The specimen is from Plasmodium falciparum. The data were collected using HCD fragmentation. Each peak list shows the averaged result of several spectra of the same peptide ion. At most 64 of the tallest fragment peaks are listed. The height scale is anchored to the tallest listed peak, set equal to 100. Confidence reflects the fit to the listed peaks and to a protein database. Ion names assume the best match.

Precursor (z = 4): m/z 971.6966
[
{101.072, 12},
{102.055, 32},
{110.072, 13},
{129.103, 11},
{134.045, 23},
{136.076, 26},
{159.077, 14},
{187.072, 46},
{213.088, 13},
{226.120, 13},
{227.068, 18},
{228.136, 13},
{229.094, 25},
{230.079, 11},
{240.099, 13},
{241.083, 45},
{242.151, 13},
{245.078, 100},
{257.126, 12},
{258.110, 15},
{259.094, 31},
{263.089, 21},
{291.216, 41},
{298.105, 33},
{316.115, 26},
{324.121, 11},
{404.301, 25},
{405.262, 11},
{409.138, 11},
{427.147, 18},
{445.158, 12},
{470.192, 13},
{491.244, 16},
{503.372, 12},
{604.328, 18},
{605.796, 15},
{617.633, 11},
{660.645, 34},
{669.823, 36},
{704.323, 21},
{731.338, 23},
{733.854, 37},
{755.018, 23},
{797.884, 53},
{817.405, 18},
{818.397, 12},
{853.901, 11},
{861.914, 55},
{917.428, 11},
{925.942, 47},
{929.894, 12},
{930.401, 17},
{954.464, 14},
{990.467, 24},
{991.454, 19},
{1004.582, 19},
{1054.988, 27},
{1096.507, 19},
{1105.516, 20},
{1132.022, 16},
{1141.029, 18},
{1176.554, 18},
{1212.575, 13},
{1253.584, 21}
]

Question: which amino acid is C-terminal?
Aspartate, written D.

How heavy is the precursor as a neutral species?
3882.757 Da, which is the difference m/z − 1.00728 multiplied by 4.

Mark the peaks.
[(134.045, "y1"), (263.089, "y2"), (704.323, "b5"), (817.405, "b6"), (954.464, "b7"), (605.796, "b9^2"), (669.823, "b10^2"), (733.854, "b11^2"), (797.884, "b12^2"), (861.914, "b13^2"), (925.942, "b14^2"), (990.467, "b15^2"), (1054.988, "b16^2"), (1105.516, "b17^2"), (1141.029, "b18^2"), (1176.554, "b19^2"), (245.078, "y2-H2O"), (917.428, "b14-NH3^2"), (1096.507, "b17-H2O^2"), (1132.022, "b18-H2O^2"), (1253.584, "b21-H2O^2"), (159.077, "int GE-CO"), (187.072, "int GE"), (240.099, "int EQ-H2O"), (241.083, "int EE-H2O"), (242.151, "int QL"), (257.126, "int QQ"), (258.110, "int EQ"), (259.094, "int EE"), (298.105, "int GEE-H2O"), (316.115, "int GEE"), (445.158, "int GEEE"), (101.072, "immonium Q"), (102.055, "immonium E"), (110.072, "immonium H"), (818.397, "b6 13C")]

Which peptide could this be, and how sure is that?
  (itraq4)-AAC(cam)EQLHQQQQQQQEETAAATLLLQGEEEGEED: secure, 99%

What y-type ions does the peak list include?
y1 and y2.

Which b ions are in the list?
b5, b6, b7, b9, b10, b11, b12, b13, b14, b15, b16, b17, b18 and b19.

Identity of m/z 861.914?
It is b13^2 at m/z 861.914: the first 13 residues (AACEQLHQQQQQQ), charge 2+.